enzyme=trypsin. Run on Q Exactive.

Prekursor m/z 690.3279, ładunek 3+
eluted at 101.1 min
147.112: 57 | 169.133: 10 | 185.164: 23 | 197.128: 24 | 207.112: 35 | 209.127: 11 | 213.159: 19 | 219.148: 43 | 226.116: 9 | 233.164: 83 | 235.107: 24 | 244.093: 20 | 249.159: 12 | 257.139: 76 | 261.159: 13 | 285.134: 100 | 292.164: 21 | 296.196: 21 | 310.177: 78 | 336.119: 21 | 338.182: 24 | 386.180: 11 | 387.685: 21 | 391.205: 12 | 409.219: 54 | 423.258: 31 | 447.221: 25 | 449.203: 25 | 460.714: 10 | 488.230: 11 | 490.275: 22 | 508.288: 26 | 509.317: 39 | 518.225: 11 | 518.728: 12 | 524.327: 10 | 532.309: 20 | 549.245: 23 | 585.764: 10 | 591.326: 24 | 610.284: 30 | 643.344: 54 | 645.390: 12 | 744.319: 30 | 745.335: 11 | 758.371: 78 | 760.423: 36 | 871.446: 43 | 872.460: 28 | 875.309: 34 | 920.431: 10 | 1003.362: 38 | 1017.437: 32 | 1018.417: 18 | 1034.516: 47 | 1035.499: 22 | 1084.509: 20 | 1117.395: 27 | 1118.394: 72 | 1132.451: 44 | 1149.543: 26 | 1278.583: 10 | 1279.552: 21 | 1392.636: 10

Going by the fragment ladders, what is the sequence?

Precursor at m/z 690.3279 and 3+, hence neutral mass 2067.962 Da.

y ladder as read from the C-terminus, with water plus a proton (19.018) as the base:
y1 147.112: +128.094 = K
y2 310.177: +163.065 = Y
y3 423.258: +113.081 = L/I
y5 643.344: +220.086 = a gap that fits G + Y (order open)
y6 758.371: +115.027 = D
y7 871.446: +113.075 = L/I
y8 1034.516: +163.070 = Y
y9 1149.543: +115.027 = D
y10 1278.583: +129.040 = E
y11 1392.636: +114.053 = N
From the last y ion to the intact peptide (MH+): 676.33 = an unassigned stretch

b ions, from the N-terminus, starting at a proton (1.007):
b2 285.134: +284.127 = a gap that fits F + H (order open)
b3 386.180: +101.046 = T
b4 549.245: +163.065 = Y
b ion 920.431: +371.186 = an unassigned stretch

Between the cleavages of b 549.245 and y 1392.636, by the precursor mass: 128.10 = K

Reading, N- to C-terminus: [284.127]TYKNEDYLD[220.086]LYK (unresolved stretches are given as masses). Each L may be isoleucine.

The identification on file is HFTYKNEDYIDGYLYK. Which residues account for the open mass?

284.127: HF, 284.127 by calculation
220.086: GY, 220.085 by calculation
Its calculated mass is 2067.958 Da, and the precursor gives 2067.962.

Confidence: 0.99
Peak labels: y1 (147.112) | a2 (257.139) | b2 (285.134) | y2-H2O (292.164) | y2 (310.177) | int. DGY (336.119) | b3 (386.180) | b6-NH3^2 (387.685) | y3 (423.258) | int. YIDG (449.203) | b7^2 (460.714) | b8^2 (518.225) | b8^2+i (518.728) | b4 (549.245) | y5 (643.344) | y6 (758.371) | y7 (871.446) | b7 (920.431) | b8-H2O (1017.437) | b8-NH3 (1018.417) | y8 (1034.516) | y9 (1149.543) | y10 (1278.583) | y11 (1392.636)